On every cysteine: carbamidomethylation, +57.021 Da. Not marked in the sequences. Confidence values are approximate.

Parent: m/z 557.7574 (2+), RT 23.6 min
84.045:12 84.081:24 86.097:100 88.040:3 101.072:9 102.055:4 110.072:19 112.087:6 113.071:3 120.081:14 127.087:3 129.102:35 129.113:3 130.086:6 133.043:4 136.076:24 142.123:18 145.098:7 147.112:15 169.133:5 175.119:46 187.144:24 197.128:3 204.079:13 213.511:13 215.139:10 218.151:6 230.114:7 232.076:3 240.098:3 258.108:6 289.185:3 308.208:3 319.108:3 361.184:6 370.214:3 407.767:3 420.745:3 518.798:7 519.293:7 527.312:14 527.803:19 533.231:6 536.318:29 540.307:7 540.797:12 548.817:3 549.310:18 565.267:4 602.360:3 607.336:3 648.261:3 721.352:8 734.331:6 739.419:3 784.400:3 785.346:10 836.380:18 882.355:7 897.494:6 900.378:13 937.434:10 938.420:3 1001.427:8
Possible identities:
#1 ITDGYEM(+15.99)AAK | 99%
Calculated monoisotopic mass: 1113.5012 Da; Precursor mass error: -0.9 ppm; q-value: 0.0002; Source protein: T-complex protein 1 subunit epsilon (DPMN_078867, A0A9D3YRZ6); Residues: 133-142; Species: Dreissena polymorpha; Measured neutral mass: 1113.500 Da
Labelled peaks: y1 (147.112), y2 (218.151), y3 (289.185), y5 (565.267), y7 (785.346), y8 (900.378), y9 (1001.427), b2 (215.139), y1-18 (129.102), y1-17 (130.086), y7-64 (721.352), y8-64 (836.380), y8-18 (882.355), b2-18 (197.128), a2 (187.144), imm. E-18 (84.045), imm. K-17 (84.081), imm. L/I (86.097), imm. D (88.040), imm. E (102.055), imm. Y (136.076)

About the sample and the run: Sample: Dreissena polymorpha. Digestion enzyme: trypsin. The mass spectrometer was Q Exactive.